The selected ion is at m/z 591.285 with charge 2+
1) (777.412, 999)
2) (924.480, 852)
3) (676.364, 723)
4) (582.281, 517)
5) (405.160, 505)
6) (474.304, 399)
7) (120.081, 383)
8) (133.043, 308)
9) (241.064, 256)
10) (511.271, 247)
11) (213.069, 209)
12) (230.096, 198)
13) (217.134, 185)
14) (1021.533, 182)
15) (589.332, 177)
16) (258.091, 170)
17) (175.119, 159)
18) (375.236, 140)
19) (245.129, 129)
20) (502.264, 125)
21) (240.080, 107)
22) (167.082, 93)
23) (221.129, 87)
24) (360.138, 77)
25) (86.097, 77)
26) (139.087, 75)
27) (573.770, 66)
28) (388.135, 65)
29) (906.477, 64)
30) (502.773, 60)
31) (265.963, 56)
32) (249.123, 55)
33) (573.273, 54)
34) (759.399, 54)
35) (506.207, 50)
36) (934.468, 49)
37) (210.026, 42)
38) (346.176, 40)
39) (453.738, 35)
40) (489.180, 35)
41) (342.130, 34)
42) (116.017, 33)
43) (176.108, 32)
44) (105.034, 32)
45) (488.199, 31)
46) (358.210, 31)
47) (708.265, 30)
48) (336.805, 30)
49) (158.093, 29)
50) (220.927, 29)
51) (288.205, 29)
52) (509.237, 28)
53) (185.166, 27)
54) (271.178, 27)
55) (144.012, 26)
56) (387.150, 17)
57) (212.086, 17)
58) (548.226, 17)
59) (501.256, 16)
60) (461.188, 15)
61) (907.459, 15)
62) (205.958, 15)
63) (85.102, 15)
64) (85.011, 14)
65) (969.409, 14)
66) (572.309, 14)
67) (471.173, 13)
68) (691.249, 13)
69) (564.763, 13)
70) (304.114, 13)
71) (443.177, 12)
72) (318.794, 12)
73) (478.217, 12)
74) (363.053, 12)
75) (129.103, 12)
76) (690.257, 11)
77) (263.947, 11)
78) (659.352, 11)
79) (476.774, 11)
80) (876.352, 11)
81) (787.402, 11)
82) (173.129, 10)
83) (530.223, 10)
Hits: {"C(+57.02)PFTSDVSIR": 0.99}
Intensity explained: 81%
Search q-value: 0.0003
Precursor neutral mass: 1180.555 Da
Order not fixed by the main ion series: none
Peak identities:
imm L/I	86.097
imm F	120.081
a1	133.043
y1-17	158.093
y1	175.119
int. PF-28	217.134
int. FT-28	221.129
a2	230.096
b2-18	240.080
int. PF	245.129
int. FT	249.123
b2	258.091
y2-17	271.178
y2	288.205
int. TSD	304.114
int. PFT	346.176
y3-17	358.210
y3	375.236
b3-18	387.150
b3	405.160
y8-18^2+	453.738
y4	474.304
b4-18	488.199
y9-18^2+	502.264
b4	506.207
y9^2+	511.271
y5-17	572.309
precursor-18^2+	582.281
y5	589.332
y6	676.364
b6-18	690.257
b6	708.265
y7-18	759.399
y7	777.412
b8-18	876.352
y8-18	906.477
y8-17	907.459
y8	924.480
y9	1021.533

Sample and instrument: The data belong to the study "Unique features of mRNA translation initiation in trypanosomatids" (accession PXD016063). The study's record names Leishmania tarentolae and Trypanosoma cruzi strain CL Brener. The peptides result from digestion with trypsin. Acquired on Q Exactive.